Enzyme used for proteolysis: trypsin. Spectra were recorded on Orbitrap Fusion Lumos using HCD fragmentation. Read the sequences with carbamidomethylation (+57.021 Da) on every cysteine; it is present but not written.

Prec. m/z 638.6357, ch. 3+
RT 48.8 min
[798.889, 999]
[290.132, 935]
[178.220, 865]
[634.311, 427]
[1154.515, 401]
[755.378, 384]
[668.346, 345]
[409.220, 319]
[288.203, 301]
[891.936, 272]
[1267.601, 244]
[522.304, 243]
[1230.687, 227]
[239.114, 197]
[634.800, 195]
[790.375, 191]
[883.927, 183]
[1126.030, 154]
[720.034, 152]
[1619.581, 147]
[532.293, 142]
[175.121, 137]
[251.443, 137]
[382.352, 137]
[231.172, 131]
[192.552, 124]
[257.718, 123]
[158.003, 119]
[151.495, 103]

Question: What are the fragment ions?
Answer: 175.12 = y1; 288.20 = y2; 668.35 = y5; 1154.52 = y9; 1267.60 = y10; 634.31 = y10²⁺; 755.38 = y11²⁺; 798.89 = y12²⁺; 891.94 = y13²⁺; 790.38 = y12-NH3²⁺; 290.13 = a2

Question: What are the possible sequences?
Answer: MWSK(+114.04)LNNEEHNELR [0.99]

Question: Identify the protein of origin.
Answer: Receptor-interacting serine/threonine-protein kinase 1 (RIPK1, Q13546), residues 164 to 177.